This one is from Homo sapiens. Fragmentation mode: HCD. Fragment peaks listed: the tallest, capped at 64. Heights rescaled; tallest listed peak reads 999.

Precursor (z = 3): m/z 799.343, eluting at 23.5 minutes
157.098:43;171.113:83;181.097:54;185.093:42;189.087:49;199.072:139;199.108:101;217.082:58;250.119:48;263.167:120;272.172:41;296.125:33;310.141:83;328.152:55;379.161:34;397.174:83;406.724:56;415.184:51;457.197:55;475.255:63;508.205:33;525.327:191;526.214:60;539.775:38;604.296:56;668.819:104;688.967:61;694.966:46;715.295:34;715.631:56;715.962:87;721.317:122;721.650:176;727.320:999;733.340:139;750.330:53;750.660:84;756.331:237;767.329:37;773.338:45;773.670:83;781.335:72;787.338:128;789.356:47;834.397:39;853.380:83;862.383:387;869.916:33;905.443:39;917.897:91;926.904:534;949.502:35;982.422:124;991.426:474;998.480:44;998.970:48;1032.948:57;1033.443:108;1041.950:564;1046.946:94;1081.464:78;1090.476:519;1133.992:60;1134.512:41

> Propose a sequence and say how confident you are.
  (+42.01)-SSPTEEEEEEEEHSAEPRPR (0.99)

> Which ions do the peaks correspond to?
272.17 = y2; 525.33 = y4; 263.17 = y4²⁺; 406.72 = y7²⁺; 949.50 = y8; 475.26 = y8²⁺; 539.78 = y9²⁺; 604.30 = y10²⁺; 668.82 = y11²⁺; 733.34 = y12²⁺; 862.38 = y14²⁺; 926.90 = y15²⁺; 991.43 = y16²⁺; 1041.95 = y17²⁺; 694.97 = y17³⁺; 1090.48 = y18²⁺; 727.32 = y18³⁺; 1133.99 = y19²⁺; 756.33 = y19³⁺; 217.08 = b2; 415.18 = b4; 853.38 = y14-H2O²⁺; 917.90 = y15-H2O²⁺; 982.42 = y16-H2O²⁺; 1032.95 = y17-H2O²⁺; 1033.44 = y17-NH3²⁺; 1081.46 = y18-H2O²⁺; 199.07 = b2-H2O; 296.13 = b3-H2O; 397.17 = b4-H2O; 526.21 = b5-H2O; 189.09 = a2; 157.10 = int. SP-CO; 171.11 = int. PT-CO; 181.10 = int. PT-H2O; 185.09 = int. SP; 199.11 = int. PT; 310.14 = int. PTE-H2O; 328.15 = int. PTE; 457.20 = int. PTEE